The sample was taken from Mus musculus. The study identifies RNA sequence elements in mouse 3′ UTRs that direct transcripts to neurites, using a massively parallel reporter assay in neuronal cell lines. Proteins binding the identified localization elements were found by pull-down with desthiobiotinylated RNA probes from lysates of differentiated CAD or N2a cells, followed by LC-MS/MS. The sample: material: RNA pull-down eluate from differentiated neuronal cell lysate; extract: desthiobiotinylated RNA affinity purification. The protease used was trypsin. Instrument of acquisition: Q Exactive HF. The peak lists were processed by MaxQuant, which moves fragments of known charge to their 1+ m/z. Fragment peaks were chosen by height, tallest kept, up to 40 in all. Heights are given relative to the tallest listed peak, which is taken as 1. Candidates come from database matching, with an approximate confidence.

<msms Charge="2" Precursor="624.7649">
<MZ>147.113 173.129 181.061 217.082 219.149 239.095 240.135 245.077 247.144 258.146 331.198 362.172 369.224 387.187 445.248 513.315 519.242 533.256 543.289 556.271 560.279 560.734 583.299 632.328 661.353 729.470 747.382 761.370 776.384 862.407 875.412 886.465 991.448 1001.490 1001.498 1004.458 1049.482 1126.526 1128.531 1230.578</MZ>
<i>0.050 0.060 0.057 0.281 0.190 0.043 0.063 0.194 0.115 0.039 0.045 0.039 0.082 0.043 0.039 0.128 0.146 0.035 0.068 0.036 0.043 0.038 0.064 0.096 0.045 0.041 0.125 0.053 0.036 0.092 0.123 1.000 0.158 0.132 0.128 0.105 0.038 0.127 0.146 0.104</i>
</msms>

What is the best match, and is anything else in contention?
DEENELDQEK
Estimated confidence: secure

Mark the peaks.
| m/z | ion |
|---|---|
| 147.113 | y1 |
| 519.242 | y4 |
| 632.328 | y5 |
| 761.370 | y6 |
| 875.412 | y7 |
| 1004.458 | y8 |
| 245.077 | b2 |
| 258.146 | y2-H2O |
| 387.187 | y3-NH3 |
| 217.082 | a2 |

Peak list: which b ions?
b2.

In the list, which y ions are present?
y1, y4, y5, y6, y7 and y8.

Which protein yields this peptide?
Microprocessor complex subunit DGCR8 (Dgcr8, Q9EQM6), residues 183 to 192.

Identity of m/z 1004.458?
The peak at m/z 1004.458 belongs to y8, i.e. the last 8 residues (ENELDQEK), charge 1+.